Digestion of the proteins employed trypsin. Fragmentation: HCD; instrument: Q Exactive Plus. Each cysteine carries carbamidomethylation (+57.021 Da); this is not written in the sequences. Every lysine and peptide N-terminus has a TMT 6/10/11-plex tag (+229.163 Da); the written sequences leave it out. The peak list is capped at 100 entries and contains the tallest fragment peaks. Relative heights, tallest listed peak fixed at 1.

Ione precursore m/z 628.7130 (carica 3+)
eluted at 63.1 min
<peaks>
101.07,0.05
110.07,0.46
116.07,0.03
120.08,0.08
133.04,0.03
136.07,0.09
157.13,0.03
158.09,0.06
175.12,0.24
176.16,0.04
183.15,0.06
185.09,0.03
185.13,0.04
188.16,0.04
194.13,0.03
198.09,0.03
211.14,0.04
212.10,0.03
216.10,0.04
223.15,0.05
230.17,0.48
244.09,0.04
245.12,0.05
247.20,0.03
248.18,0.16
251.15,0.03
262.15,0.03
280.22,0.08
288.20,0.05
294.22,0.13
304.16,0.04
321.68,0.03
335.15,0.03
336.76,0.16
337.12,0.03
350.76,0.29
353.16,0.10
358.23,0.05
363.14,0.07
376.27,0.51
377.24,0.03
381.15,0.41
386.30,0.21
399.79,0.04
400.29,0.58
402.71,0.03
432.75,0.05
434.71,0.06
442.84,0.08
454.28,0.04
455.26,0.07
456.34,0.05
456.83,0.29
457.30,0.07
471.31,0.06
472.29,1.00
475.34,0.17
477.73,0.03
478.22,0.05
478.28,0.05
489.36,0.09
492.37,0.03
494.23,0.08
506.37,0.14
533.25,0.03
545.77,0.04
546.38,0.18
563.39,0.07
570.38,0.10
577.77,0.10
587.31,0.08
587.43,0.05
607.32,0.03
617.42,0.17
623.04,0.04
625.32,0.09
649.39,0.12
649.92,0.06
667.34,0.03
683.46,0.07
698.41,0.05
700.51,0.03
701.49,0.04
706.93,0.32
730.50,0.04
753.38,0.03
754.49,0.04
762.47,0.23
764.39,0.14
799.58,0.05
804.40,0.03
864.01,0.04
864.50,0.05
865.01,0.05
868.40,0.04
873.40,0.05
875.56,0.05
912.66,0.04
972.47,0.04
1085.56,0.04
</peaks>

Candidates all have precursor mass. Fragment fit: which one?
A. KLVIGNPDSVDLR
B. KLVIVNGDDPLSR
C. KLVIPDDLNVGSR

Candidate B, KLVIVNGDDPLSR. Matches among the b and y ions: 12 for A, 18 for B and 12 for C.

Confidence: confident, 99%
Peak annotations: 472.29: y4, 400.29: b3^2, 230.17: intact tag, 706.93: b9^2, 456.83: b4^2, 350.76: b2^2, 175.12: y1, 506.37: b5^2, 294.22: b1^2, 587.31: y5, 455.26: y4-NH3, 563.39: b6^2, 158.09: y1-NH3, 873.40: y8, 478.22: y9-NH3^2, 245.12: y2-NH3, 799.58: b3, 587.43: b1, 698.41: b9-NH3^2, 454.28: y4-H2O, 1085.56: y10, 623.04: prec-NH3^3, 912.66: b4, 972.47: y9, 700.51: b2, 477.73: y9-H2O^2, 262.15: y2